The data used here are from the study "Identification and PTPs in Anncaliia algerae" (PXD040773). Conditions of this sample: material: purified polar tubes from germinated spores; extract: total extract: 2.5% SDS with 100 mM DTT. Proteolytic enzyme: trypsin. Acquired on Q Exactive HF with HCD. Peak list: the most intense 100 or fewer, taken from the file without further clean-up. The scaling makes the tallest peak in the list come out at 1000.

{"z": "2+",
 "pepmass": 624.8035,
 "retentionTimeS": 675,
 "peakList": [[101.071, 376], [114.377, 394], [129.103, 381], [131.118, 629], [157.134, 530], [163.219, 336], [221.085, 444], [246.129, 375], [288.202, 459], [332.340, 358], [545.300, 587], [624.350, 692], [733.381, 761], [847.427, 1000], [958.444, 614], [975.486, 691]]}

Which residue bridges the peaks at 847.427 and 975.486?
For a gap of 128.059, the match is glutamine (Q), with residue mass 128.059.

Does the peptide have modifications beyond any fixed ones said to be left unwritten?
The answer is yes: carbamidomethylation on C2.

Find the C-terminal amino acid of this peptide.
The residue is arginine (R).

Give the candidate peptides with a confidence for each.
LC(+57.02)QNSTGAELR
Certainty: near certain, 99%

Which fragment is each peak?
101.071: imm(Q) | 246.129: a2 | 288.202: y2 | 545.300: y5 | 733.381: y7 | 847.427: y8 | 958.444: y9-17 | 975.486: y9

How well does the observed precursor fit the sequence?
From the calculated m/z, 624.8037, an error of -0.3 ppm follows.

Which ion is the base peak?
Ion y8 is the peak at m/z 847.427: the last 8 residues (NSTGAELR), charge 1+.

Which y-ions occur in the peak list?
y2, y5, y7, y8 and y9.